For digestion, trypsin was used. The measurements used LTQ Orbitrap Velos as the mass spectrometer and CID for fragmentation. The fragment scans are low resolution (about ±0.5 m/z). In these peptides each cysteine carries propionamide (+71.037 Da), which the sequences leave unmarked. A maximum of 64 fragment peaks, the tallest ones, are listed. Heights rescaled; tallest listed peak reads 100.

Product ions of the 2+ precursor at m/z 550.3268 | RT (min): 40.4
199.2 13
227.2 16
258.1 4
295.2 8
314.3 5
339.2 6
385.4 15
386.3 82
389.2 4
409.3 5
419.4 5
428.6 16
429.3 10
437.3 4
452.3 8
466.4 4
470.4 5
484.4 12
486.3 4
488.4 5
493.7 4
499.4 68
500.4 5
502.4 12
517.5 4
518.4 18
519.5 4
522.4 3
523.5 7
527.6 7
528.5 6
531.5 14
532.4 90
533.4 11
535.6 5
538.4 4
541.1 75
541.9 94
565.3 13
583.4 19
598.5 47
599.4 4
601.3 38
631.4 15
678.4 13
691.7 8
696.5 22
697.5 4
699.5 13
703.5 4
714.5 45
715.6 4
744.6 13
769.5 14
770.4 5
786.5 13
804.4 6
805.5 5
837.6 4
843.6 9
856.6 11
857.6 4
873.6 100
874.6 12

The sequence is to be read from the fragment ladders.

The neutral mass is 1098.639 Da for the 2+ precursor at m/z 550.3268.

The y series is read from the C-terminus and starts from water plus a proton (19.018):
y? 386.3: +367.3 = residues not identified by this step
y? 499.4: +113.1 = L/I
y? 598.5: +99.1 = V
y? 699.5: +101.0 = T
y? 786.5: +87.0 = S
y? 873.6: +87.1 = S
From the last y ion to the intact peptide (MH+): 226.0 = possibly E + P, or L/I + L/I (order not shown)

b fragments, read from the N-terminus, starting with one proton (1.007):
b2 227.2: +226.2 = possibly E + P, or L/I + L/I (order not shown)
b3 314.3: +87.1 = S
b5 502.4: +188.1 = possibly G + M, or S + T (order not shown)
b6 601.3: +98.9 = V
b7 714.5: +113.2 = L/I
Last b -> MH+ - H2O (whole peptide): 367.1 = residues not identified by this step

The steps fix [226.2]SSTVL[367.3], where a mass stands for residues that they leave open. Leu and Ile weigh the same, so both are written L.

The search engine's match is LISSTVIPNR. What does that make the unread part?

226.2 Da is LI, whose residues add up to 226.168.
367.3 Da is PNR, whose residues add up to 367.197.
Whole peptide: calculated 1098.640 Da, measured 1098.639.

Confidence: 99%
Peak annotations:
mz,ion
386.3,y3+ +PNR
499.4,y4+ +I
598.5,y5+ +V
699.5,y6+ +T
786.5,y7+ +S
873.6,y8+ +S
437.3,y8++
227.2,b2+ +LI
314.3,b3+ +S
502.4,b5+ +ST
601.3,b6+ +V
714.5,b7+ +I
769.5,y7-NH3+
856.6,y8-NH3+
484.4,b5-H2O+
583.4,b6-H2O+
696.5,b7-H2O+
199.2,a2+
541.1,prec-H2O++
500.4,y4+ isotope
599.4,y5+ isotope
697.5,b7-H2O+ isotope
715.6,b7+ isotope
770.4,y7-NH3+ isotope
857.6,y8-NH3+ isotope
874.6,y8+ isotope